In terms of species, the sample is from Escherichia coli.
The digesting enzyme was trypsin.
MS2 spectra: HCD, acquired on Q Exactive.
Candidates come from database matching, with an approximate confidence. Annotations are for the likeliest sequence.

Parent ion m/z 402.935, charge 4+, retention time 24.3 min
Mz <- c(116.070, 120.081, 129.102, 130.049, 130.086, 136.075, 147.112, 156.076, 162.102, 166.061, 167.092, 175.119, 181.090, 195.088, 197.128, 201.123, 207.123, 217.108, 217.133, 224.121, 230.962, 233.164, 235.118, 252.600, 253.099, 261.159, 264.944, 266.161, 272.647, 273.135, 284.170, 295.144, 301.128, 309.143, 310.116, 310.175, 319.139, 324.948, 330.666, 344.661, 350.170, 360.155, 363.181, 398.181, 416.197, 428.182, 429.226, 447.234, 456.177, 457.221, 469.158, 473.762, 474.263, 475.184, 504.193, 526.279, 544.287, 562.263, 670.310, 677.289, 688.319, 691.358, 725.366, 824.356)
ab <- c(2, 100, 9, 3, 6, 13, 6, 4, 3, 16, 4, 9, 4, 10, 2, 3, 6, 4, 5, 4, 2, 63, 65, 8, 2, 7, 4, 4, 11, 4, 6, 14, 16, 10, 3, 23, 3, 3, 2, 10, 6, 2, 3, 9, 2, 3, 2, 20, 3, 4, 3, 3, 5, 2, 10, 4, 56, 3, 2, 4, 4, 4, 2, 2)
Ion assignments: 147.112 y1 +K, 284.170 y2 +H, 447.234 y3 +Y, 224.121 y3²⁺, 562.263 y4 +D, 677.289 y5 +D, 824.356 y6 +F, 195.088 b2 +GH, 504.193 b5 +GHD, 252.600 b5²⁺, 309.143 b6²⁺ +L, 688.319 b7 +A, 344.661 b7²⁺, 129.102 y1-H2O, 130.086 y1-NH3, 266.161 y2-H2O, 429.226 y3-H2O, 670.310 b7-H2O, 167.092 a2, 310.116 int(GHD), 360.155 int(PFD), 475.184 int(PFDD), 120.081 immonium F, 136.075 immonium Y
Possible identities: {"GHGHDLAPFDDYHK": "99%"}
Modifications: none
Calculated mass: 1607.7117 Da
Intensity explained: 39%
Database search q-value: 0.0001
Precursor neutral mass: 1607.711 Da
Stretches of unproven order: G1-H2, G3-D5